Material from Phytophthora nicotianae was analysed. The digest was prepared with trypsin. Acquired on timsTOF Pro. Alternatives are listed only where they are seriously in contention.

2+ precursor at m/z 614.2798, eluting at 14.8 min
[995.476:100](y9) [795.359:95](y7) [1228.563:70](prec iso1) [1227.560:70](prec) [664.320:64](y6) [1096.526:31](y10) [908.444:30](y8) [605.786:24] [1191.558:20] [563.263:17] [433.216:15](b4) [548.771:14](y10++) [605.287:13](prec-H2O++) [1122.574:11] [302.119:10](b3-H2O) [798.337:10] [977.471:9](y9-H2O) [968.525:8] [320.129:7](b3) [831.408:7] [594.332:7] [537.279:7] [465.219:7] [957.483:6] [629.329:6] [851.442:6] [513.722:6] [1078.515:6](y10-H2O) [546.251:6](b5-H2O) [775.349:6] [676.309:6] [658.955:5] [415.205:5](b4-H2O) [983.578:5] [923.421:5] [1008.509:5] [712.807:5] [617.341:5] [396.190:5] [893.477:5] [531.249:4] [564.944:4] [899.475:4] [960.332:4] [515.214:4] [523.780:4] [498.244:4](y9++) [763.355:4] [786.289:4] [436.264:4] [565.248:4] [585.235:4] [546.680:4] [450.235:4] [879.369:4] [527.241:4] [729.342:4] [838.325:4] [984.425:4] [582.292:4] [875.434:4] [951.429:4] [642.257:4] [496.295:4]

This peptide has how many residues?
Its length is 11 residues.

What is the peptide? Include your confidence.
MTSIMTEEASK
ID confidence: 90%

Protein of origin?
Small ribosomal subunit protein eS1 (AM587_10012785, W2JL72), residues 168 to 178.

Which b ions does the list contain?
b3 and b4.

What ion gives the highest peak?
mz=995.476; ion=y9; description=the last 9 residues (SIMTEEASK), charge 1+